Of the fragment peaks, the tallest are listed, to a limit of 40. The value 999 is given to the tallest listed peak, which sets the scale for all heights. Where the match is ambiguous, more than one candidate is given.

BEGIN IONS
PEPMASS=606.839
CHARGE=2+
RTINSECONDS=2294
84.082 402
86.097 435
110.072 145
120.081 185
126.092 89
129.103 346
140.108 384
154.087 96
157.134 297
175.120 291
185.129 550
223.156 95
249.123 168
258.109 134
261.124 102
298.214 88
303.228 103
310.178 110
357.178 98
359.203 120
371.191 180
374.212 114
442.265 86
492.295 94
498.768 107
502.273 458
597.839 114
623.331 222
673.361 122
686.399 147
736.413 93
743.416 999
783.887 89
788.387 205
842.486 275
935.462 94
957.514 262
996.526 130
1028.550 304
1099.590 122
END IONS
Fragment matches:
175.120: y1+ +R
374.212: y3+ +AQ
502.273: y5+ +GA
686.399: y6+ +K(prop)
743.416: y7+ +G
842.486: y8+ +V
957.514: y9+ +D
1028.550: y10+ +A
1099.590: y11+ +A
185.129: b2+ +LA
371.191: b4+ +AD
157.134: a2+
597.839: prec-H2O++
258.109: AAD internal
357.178: AADV internal
86.097: imm L/I
Assignment: LAADVGK(prop)GAAQR (confidence 90%)
Formula: C51H89N17O17
Share of listed intensity explained: 57%
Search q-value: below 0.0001
From protein: ADP/ATP translocase 1 (SLC25A4, P12235)
Organism: Homo sapiens
Precursor neutral mass: 1211.663 Da
Residues whose order the peaks leave open: G8-A9, A10-Q11

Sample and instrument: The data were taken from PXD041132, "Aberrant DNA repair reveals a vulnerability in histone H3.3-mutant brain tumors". Biological source: Homo sapiens. Experimental condition: strain: U2OS; material: cells (histone gel bands from total extract). Proteolysis: trypsin. Fragmentation by HCD; spectra measured on Q Exactive HF.